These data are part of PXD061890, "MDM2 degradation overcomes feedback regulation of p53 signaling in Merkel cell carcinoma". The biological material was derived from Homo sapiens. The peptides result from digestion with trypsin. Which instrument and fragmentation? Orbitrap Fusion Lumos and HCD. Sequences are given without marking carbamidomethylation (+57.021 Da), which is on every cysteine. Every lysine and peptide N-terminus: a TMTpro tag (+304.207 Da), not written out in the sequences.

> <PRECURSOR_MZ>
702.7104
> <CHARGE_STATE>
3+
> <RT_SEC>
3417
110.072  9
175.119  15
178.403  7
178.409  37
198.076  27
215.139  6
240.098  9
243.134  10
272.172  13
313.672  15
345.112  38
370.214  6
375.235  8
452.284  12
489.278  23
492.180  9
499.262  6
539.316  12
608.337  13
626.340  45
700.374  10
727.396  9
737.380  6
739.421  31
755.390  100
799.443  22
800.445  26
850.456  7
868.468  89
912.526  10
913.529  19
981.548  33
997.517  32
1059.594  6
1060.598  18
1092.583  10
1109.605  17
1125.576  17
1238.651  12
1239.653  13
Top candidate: FSSELEQIELHNSIR [firm]
Molecular formula: C86[13C]7H149N23[15N]2O30
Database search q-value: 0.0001
Protein match: Translation machinery-associated protein 16 (TMA16, Q96EY4)
Residues: 85-99
Protein's organism: Homo sapiens
Neutral mass: 2105.109 Da
Residues the ladder does not order: S3-E4, S13-I14
Matched peaks: 110.072 H immonium | 175.119 y1 | 215.139 int EL-CO | 243.134 int EL | 313.672 y5++ | 370.214 y6++ | 375.235 y3 | 452.284 b1 | 489.278 y4 | 539.316 b2 | 608.337 b3-H2O | 727.396 a4 | 737.380 b4-H2O | 739.421 y6 | 755.390 b4 | 850.456 b5-H2O | 868.468 b5 | 981.548 y8 | 997.517 b6 | 1092.583 y9-NH3 | 1109.605 y9 | 1125.576 b7 | 1238.651 b8 | 1239.653 b8 iso1